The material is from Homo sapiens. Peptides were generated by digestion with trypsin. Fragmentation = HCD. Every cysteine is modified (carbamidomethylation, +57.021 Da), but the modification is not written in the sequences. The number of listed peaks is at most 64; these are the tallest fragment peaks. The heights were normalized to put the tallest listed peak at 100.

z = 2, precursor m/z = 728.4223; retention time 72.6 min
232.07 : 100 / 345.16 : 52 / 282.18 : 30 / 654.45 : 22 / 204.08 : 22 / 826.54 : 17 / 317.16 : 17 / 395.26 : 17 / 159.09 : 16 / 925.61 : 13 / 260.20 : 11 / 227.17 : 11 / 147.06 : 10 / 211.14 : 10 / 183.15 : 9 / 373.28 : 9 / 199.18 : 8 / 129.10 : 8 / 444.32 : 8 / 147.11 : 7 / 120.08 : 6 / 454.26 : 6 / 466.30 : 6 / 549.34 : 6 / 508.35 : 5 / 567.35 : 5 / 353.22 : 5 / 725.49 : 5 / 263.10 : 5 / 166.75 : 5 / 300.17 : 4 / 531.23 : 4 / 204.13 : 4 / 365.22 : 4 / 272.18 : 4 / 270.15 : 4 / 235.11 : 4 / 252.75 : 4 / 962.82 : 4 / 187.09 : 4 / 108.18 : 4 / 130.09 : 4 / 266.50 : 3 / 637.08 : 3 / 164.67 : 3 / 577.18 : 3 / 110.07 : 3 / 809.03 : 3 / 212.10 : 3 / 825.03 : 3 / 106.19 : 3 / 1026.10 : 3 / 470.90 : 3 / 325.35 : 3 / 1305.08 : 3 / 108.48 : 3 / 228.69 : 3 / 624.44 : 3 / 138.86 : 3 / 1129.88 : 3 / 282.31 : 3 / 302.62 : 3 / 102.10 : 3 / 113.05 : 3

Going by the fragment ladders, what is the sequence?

Since the precursor at m/z 728.4223 has charge 2+, its neutral mass is 1454.830 Da.

The y ions, taken from the C-terminus, build up from water plus a proton (19.018):
y1 147.11: +128.09 = K
y2 260.20: +113.09 = L/I
y3 373.28: +113.08 = L/I
y4 444.32: +71.04 = A
y6 654.45: +210.13 = a gap that fits L/I + P (order open)
y7 725.49: +71.04 = A
y8 826.54: +101.05 = T
y9 925.61: +99.07 = V
From the final y ion to the full peptide (MH+): 530.23 = an unresolved gap

b series, read from the N-terminus, starting from a proton (1.007):
b2 232.07: +231.06 = a gap that fits A + C(+57.02) (order open)
b3 345.16: +113.09 = L/I
b4 531.23: +186.07 = W

These steps get as far as {231.06}LWVTA{210.13}ALLK, leaving the gaps open. Any L could be I.

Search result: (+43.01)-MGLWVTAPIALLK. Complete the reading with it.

(+43.01)-MG weighs 231.068, for the gap of 231.06.
PI weighs 210.137, for the gap of 210.13.
Whole peptide: calculated 1454.832 Da, measured 1454.830.

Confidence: very strong
Identified fragments:
- 129.10: y1-H2O
- 130.09: y1-NH3
- 147.06: a1
- 147.11: y1
- 159.09: imm W
- 183.15: internal PI-CO
- 199.18: internal LL-CO
- 204.08: a2
- 211.14: internal PI
- 227.17: internal LL
- 232.07: b2
- 260.20: y2
- 270.15: internal TAP
- 272.18: internal LW-CO
- 282.18: internal API
- 300.17: internal LW
- 317.16: a3
- 345.16: b3
- 353.22: internal APIA
- 373.28: y3
- 395.26: internal PIAL
- 444.32: y4
- 508.35: internal PIALL
- 531.23: b4
- 654.45: y6
- 725.49: y7
- 826.54: y8
- 925.61: y9